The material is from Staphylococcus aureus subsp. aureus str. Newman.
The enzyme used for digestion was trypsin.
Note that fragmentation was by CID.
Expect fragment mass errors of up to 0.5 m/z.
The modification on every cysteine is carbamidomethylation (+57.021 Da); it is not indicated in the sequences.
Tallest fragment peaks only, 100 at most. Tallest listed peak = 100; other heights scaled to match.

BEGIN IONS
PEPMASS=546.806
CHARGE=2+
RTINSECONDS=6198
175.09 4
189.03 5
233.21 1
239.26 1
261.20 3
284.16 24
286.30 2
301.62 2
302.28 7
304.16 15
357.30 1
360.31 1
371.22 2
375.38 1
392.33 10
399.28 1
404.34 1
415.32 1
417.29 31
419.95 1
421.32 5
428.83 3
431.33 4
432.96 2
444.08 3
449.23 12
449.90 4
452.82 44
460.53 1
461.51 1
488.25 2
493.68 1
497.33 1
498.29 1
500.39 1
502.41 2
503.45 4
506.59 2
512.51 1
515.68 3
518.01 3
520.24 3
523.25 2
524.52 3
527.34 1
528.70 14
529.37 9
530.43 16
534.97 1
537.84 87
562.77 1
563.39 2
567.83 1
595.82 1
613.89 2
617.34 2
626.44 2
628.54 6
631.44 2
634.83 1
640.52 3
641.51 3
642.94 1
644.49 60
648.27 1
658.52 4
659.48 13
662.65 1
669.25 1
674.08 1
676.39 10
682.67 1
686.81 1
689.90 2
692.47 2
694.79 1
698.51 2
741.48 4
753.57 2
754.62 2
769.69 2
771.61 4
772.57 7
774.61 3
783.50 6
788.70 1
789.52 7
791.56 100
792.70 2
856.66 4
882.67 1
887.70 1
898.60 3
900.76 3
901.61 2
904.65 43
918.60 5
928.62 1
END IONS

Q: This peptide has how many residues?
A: 9 residues in total.

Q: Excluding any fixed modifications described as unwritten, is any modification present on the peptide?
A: No modifications to list.

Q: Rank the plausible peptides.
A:
1. STIFNLIER, probability 0.99

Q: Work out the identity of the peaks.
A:
  175.09 y1
  189.03 b2
  284.16 b3-H2O
  286.30 y2-H2O
  302.28 b3
  304.16 y2
  417.29 y3
  421.32 a4
  431.33 b4-H2O
  449.23 b4
  452.82 y7^2
  530.43 y4
  537.84 p-H2O^2
  563.39 b5
  644.49 y5
  658.52 b6-H2O
  659.48 b6-NH3
  676.39 b6
  771.61 b7-H2O
  772.57 b7-NH3
  789.52 b7
  791.56 y6
  792.70 y6 13C
  904.65 y7
  918.60 b8

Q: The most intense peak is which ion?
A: Ion: y6. m/z: 791.56. Corresponds to the last 6 residues (FNLIER), charge 1+.